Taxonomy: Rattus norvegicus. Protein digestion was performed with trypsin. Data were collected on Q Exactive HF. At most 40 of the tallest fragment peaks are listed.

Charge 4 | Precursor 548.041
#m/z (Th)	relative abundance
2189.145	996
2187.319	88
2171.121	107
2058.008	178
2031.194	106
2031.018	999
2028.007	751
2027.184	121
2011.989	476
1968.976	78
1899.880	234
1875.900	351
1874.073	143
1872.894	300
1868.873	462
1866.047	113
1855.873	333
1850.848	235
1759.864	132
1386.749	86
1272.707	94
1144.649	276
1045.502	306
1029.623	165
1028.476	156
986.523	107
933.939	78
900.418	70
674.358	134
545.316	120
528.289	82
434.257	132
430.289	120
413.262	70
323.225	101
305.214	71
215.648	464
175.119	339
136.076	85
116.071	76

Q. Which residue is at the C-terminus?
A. R, that is, arginine.

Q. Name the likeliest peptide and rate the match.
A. [+304.2071]-EYK[+304.2071]DQNEEDVRR [0.99]

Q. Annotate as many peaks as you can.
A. imm Y 136.076, y1+ 175.119, y3++ 215.648, cleaved tag 305.214, y3-NH3+ 413.262, y3+ 430.289, b1+ 434.257, y4-NH3+ 528.289, y4+ 545.316, y5+ 674.358, y7-NH3+ 900.418, y8-NH3+ 1028.476, b3+ 1029.623, y8+ 1045.502, b4+ 1144.649, b5+ 1272.707, b6+ 1386.749, b9+ 1759.864, prec+ 2189.145

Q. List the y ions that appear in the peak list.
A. y1, y3, y4, y5 and y8.

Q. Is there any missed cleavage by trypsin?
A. Yes: after K3 and R11 (2 in all).

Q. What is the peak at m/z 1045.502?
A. The ion observed at m/z 1045.502 is y8+. It represents the last 8 residues (QNEEDVRR), charge 1+.